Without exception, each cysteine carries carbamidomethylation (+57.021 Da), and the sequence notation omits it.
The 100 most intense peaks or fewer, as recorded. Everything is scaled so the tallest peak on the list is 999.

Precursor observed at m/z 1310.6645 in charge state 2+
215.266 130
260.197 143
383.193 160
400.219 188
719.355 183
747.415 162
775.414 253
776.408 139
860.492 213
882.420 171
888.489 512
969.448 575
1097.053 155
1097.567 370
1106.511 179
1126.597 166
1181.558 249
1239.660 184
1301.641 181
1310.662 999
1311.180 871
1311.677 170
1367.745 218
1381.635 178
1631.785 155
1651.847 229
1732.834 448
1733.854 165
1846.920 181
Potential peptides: {"GAEGLPIHLTHIQFHSYGTEGDLK": "almost certain"}
Formula: C118H178N32O36 | Calculated monoisotopic mass: 2619.3082 Da | Mass error: +2.4 ppm | Share of listed intensity explained: 65% | Cleavages seen: 12 of 23 | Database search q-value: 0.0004 | From protein: Formylmethanofuran dehydrogenase, subunit A (SAMN04488557_3754, A0A1I7NVB7) | Protein positions: 254-277 | Precursor neutral mass: 2619.314 Da | Residues the ladder does not order: G1-L5, P6-H8, G18-D22, L23-K24
Assignments: 260.197 -> y2 | 719.355 -> y7 | 747.415 -> a8 | 775.414 -> b8 | 860.492 -> a9 | 882.420 -> y8 | 888.489 -> b9 | 969.448 -> y9 | 1097.053 -> y19^2 | 1106.511 -> y10 | 1126.597 -> b11 | 1301.641 -> parent-H2O^2 | 1310.662 -> parent^2 | 1367.745 -> b13 | 1381.635 -> y12 | 1631.785 -> y14 | 1651.847 -> b15 | 1732.834 -> y15

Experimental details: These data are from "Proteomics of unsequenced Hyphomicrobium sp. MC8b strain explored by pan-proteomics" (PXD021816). Organism(s): Hyphomicrobium sp. MC8b. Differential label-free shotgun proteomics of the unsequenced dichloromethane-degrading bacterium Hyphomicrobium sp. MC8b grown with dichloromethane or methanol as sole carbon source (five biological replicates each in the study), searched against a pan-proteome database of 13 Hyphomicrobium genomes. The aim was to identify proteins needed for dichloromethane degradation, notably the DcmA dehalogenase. Recorded for this sample: strain: MC8b; material: cells; medium: mineral minimal medium; time: exponential phase; genome: PRJEB40967. Digestion enzyme: trypsin. Spectra were acquired on Q Exactive HF.